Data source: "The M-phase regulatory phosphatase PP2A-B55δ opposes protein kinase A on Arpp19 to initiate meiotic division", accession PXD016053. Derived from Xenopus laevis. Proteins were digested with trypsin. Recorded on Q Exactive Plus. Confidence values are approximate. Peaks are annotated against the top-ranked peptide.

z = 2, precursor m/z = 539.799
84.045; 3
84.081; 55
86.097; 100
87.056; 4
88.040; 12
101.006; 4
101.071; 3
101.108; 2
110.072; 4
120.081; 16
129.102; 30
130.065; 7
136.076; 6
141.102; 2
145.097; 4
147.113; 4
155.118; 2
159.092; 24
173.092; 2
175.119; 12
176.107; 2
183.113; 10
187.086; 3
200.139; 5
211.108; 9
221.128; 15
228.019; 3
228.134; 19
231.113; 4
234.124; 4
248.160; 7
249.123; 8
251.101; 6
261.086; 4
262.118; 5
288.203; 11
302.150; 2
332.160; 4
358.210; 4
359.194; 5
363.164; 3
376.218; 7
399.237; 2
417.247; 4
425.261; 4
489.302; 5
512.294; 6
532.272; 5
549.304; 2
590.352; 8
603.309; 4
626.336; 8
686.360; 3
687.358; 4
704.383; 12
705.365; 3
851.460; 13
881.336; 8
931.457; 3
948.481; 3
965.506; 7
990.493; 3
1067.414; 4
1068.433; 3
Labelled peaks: imm. L/I (86.10), imm. K-17 (84.08), y1-18 (129.10), b2 (228.13), imm. F (120.08), y7 (851.46), b2-17 (211.11), y5 (590.35), y8 (965.51), y2 (248.16), y3 (376.22), a2 (200.14), y4 (489.30), y3-17 (359.19), internal NF (262.12), internal NF-28 (234.12), y1 (147.11), y3-18 (358.21), imm. N (87.06), internal FNT (363.16), y8-17 (948.48), imm. Q (101.07), imm. Q-17 (84.05), imm. K (101.11)
Sequences that fit:
#1 INFNTLQTK (low)
#2 INFNTIQTK (low)
The sequence fits with Ile and with Leu.
Observed mass: 1077.583 Da